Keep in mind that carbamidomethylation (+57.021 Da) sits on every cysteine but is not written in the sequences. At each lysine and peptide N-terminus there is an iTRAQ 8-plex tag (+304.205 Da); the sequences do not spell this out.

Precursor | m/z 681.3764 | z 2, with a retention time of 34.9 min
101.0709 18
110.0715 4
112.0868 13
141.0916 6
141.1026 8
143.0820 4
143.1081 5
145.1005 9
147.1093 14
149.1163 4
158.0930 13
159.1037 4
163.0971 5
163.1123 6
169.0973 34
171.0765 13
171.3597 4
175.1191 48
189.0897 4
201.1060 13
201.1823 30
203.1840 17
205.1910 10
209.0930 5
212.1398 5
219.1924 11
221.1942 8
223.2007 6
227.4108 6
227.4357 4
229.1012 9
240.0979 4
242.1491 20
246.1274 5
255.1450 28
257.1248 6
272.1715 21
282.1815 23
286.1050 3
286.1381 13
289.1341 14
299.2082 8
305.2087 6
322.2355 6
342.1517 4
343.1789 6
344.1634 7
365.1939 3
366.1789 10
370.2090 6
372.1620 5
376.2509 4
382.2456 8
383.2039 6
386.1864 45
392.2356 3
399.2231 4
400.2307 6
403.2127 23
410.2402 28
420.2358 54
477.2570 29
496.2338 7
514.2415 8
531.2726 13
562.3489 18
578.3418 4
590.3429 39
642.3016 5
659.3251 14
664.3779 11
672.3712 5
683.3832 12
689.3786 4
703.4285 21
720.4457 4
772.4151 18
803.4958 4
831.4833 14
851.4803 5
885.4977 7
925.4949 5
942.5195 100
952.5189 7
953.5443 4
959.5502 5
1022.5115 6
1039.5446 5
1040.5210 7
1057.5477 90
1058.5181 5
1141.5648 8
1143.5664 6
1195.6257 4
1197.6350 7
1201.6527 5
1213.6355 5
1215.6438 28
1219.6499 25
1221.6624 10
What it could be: {"DGILQQPMR": "99%"}
Mods: only the fixed ones | Chemical formula: C51[13C]7H100N17[15N]O17S | Matched intensity: 42% | Bonds covered: 7 of 8 | Protein match: Elongator complex protein 2 (ELP2, A0A8C2S6E5) | Residues: 298-306 | Taxon: Capra hircus | Measured neutral mass: 1360.738 Da | Residues whose order the peaks leave open: P7-M8
Annotated peaks:
| m/z | ion |
|---|---|
| 101.07 | immonium Q |
| 112.09 | immonium R-NH3 |
| 158.09 | y1-NH3 |
| 175.12 | y1 |
| 289.13 | y2-NH3 |
| 370.21 | internal LQQ |
| 386.19 | y3-NH3 |
| 403.21 | y3 |
| 420.24 | b1 |
| 477.26 | b2 |
| 514.24 | y4-NH3 |
| 531.27 | y4 |
| 562.35 | a3 |
| 590.34 | b3 |
| 642.30 | y5-NH3 |
| 659.33 | y5 |
| 672.37 | precursor-H2O++ |
| 703.43 | b4 |
| 772.42 | y6 |
| 803.50 | a5 |
| 831.48 | b5 |
| 885.50 | y7 |
| 925.49 | y8-NH3 |
| 942.52 | y8 |
| 959.55 | b6 |

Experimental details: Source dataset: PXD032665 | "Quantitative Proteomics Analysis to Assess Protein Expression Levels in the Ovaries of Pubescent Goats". Source species: Capra hircus. Experimental condition: strain: Anhui white goat; material: ovary; itraq mix: prepubertal and pubertal ovaries. The peptides come from proteins digested with trypsin. The measurements were made on Q Exactive HF.